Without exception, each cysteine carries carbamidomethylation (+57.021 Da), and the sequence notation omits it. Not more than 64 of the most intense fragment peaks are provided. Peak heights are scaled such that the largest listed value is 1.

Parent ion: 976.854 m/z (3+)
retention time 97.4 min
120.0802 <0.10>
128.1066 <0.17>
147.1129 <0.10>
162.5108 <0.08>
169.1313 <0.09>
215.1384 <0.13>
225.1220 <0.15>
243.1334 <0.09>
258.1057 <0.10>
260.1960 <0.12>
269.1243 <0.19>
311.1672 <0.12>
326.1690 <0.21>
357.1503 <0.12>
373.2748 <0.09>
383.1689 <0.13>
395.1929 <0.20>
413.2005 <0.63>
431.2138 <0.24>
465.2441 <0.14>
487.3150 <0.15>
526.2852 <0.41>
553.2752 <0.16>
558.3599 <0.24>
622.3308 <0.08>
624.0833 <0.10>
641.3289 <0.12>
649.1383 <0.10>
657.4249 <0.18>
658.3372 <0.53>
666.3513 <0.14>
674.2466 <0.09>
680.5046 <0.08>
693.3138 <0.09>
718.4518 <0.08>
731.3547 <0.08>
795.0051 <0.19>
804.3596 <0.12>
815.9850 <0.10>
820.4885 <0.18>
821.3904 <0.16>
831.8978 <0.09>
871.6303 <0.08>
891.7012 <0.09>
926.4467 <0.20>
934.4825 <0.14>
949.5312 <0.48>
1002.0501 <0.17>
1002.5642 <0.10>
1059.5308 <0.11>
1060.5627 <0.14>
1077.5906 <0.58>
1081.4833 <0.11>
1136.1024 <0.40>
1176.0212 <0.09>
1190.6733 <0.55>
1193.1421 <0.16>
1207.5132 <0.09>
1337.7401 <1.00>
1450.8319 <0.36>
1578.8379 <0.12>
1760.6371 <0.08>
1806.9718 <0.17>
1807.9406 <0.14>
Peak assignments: 147.11 is y1 +K, 260.20 is y2 +L, 373.27 is y3 +L, 487.32 is y4 +N, 558.36 is y5 +A, 657.42 is y6 +V, 820.49 is y7 +Y, 949.53 is y8 +E, 1077.59 is y9 +Q, 1190.67 is y10 +L, 1337.74 is y11 +F, 1450.83 is y12 +I, 1806.97 is y15 +NNQ, 1002.05 is y17^2 +PV, 1136.10 is y20^2 +PGN, 1193.14 is y21^2 +N, 243.13 is b2 +[+42.0106]-IS, 431.21 is b4 +TS, 658.34 is b6 +LN, 926.45 is b9 +PGN, 1060.56 is y9-NH3, 225.12 is b2-H2O, 326.17 is b3-H2O, 413.20 is b4-H2O, 526.29 is b5-H2O, 128.11 is a1, 215.14 is a2, 258.11 is internal QE, 269.12 is internal NPG, 357.15 is internal NNQ, 383.17 is internal NPGN, 465.24 is internal PGNPV, 666.35 is internal PVNNQI, 120.08 is immonium F
What it could be:
* [+42.0106]-ISTSLNPGNPVNNQIFLQEYVANLLK	0.99
Formula: C132H210N34O41 | Theoretical neutral mass: 2927.5393 Da | Intensity explained: 73% | Bond coverage: 18 of 25 | Measured neutral mass: 2927.540 Da

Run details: Sample species: Homo sapiens. Protease for the digest: trypsin. Precursor fragmentation: HCD.